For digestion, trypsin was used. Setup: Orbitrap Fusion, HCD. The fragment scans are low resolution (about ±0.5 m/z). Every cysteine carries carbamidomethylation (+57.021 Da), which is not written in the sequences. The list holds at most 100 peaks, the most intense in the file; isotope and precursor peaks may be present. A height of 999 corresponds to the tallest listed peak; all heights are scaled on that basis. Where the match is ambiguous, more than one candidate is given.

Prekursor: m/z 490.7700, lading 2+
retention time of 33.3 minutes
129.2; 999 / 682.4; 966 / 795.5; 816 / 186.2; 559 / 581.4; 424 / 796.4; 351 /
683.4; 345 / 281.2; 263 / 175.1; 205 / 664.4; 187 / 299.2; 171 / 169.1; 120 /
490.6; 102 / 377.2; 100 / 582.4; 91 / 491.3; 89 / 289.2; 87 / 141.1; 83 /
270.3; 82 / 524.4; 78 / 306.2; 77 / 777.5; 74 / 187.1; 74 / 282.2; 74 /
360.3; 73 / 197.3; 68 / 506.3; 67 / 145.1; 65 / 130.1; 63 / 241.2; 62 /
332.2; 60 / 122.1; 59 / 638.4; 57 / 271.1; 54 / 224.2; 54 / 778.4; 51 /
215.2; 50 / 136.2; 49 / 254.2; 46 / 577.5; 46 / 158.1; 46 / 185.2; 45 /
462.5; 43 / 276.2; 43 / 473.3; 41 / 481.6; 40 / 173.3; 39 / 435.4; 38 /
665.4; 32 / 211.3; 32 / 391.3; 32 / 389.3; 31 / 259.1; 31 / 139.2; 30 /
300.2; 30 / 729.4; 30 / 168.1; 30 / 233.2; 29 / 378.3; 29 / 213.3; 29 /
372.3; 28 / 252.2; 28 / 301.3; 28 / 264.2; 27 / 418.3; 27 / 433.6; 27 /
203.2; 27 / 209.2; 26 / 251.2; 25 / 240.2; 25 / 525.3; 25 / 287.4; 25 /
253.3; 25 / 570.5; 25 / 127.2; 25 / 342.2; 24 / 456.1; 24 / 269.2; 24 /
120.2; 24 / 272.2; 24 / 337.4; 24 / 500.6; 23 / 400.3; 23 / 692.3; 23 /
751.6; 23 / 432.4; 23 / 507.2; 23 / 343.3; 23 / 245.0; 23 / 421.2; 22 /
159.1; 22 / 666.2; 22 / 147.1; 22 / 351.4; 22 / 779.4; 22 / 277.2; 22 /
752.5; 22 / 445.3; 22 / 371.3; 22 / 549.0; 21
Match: GKLTGFAMR [very strong]
Modified residues: none
Elemental formula: C43H73N13O11S
Calculated monoisotopic mass: 979.5273 Da
Mass error: -1.9 ppm
Bond coverage: 7 of 8
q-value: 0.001
Order taken from the database: G1-K2
Peaks accounted for: 168.1 = b2-H2O; 169.1 = b2-NH3; 175.1 = y1; 186.2 = b2; 281.2 = b3-H2O; 289.2 = y2-NH3; 299.2 = b3; 306.2 = y2; 377.2 = y3; 378.3 = y3 isotope; 400.3 = b4; 524.4 = y4; 525.3 = y4 isotope; 581.4 = y5; 582.4 = y5 isotope; 664.4 = y6-H2O; 682.4 = y6; 683.4 = y6 isotope; 777.5 = y7-H2O; 795.5 = y7; 796.4 = y7 isotope